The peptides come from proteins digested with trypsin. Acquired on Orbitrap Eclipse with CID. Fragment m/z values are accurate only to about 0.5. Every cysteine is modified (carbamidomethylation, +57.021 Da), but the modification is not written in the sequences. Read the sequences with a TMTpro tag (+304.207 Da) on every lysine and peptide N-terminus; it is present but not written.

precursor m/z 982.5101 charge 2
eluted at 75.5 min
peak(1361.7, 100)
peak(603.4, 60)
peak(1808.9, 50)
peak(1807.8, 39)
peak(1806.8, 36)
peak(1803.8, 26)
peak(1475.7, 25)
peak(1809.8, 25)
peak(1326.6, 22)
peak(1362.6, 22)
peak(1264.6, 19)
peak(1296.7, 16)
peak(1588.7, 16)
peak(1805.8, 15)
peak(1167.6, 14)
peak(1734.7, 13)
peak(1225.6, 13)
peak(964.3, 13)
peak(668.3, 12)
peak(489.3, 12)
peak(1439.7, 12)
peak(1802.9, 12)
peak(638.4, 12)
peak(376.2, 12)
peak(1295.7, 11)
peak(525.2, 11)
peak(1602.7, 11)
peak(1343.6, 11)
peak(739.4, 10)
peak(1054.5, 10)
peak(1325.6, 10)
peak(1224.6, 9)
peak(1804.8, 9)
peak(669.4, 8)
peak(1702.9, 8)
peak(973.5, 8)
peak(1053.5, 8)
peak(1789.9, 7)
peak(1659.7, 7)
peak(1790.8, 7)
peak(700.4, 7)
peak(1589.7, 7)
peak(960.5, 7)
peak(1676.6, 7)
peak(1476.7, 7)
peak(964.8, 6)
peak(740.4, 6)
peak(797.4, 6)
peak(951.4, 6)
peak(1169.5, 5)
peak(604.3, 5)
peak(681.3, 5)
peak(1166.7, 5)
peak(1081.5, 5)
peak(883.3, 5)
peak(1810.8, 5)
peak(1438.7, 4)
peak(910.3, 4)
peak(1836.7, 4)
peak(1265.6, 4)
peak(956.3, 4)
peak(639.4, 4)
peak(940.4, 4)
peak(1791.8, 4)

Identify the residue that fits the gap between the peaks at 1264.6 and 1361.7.
A gap of 97.1 fits proline (P), residue mass 97.1.

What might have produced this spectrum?
ALNPPGEWNTYEIR
Estimated confidence: 99%

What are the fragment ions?
681.3 (y(5)) | 1167.6 (y(9)) | 1264.6 (y(10)) | 1361.7 (y(11)) | 1475.7 (y(12)) | 1588.7 (y(13)) | 376.2 (b(1)) | 489.3 (b(2)) | 603.4 (b(3)) | 700.4 (b(4)) | 797.4 (b(5)) | 1169.5 (b(8)) | 1789.9 (b(13)) | 964.3 (y(7)-NH3) | 1343.6 (y(11)-H2O) | 1659.7 (b(12)-NH3) | 973.5 (prec-H2O^2+) | 604.3 (b(3) isotope) | 1362.6 (y(11) isotope) | 1476.7 (y(12) isotope) | 1589.7 (y(13) isotope) | 1790.8 (b(13) isotope)

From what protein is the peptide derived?
Cytochrome (KY5_6932, A0A291QJF7), residues 381 to 394.

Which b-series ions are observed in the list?
b1, b2, b3, b4, b5, b8 and b13.